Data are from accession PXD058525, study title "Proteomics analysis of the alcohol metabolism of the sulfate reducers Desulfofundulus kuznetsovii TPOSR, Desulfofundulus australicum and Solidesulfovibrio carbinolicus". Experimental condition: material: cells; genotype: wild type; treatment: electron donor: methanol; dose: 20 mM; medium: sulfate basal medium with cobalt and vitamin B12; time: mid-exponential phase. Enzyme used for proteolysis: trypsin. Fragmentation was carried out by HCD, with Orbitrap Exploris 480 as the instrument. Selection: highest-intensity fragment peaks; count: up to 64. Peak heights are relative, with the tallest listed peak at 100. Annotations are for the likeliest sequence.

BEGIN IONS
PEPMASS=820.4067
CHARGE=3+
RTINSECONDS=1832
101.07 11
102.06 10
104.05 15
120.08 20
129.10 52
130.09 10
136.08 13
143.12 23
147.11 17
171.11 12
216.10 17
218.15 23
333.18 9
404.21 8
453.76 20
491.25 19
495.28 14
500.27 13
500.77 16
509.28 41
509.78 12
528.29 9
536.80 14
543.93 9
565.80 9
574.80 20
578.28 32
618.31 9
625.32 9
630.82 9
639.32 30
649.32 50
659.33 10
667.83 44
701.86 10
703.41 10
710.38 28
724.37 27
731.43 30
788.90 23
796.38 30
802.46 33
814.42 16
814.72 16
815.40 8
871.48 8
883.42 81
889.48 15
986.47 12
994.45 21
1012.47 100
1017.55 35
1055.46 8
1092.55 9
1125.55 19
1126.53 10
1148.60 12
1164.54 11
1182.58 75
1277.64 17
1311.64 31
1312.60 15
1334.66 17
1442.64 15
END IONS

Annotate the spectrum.
y1 +K 147.11
y2 +A 218.15
y3 +D 333.18
y4 +A 404.21
y5 +S 491.25
y6 +S 578.28
y7 +A 649.32
y8 +F 796.38
y9 +S 883.42
y10 +E 1012.47
y11 +I 1125.55
y12 +G 1182.58
y14 +ME 1442.64
b6 731.43
b7 +A 802.46
b8 +S 889.48
b9 +Q 1017.55
b9²⁺ 509.28
b10 +M 1148.60
b10²⁺ 574.80
b11 +E 1277.64
b11²⁺ 639.32
b12 +G 1334.66
b12²⁺ 667.83
b13²⁺ +I 724.37
b14²⁺ +E 788.90
y1-H2O 129.10
y1-NH3 130.09
y10-H2O 994.45
y12-H2O 1164.54
b8-H2O 871.48
b9-H2O²⁺ 500.27
b9-NH3²⁺ 500.77
b10-H2O²⁺ 565.80
b11-NH3²⁺ 630.82
b12-NH3²⁺ 659.33
parent-NH3³⁺ 814.72
internal-VA-CO 143.12
internal-VA 171.11
internal-SQ 216.10
Imm-Q 101.07
Imm-E 102.06
Imm-M 104.05
Imm-F 120.08

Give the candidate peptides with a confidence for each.
KRAEFVASQMEGIESFASSADAK [very strong, 99%]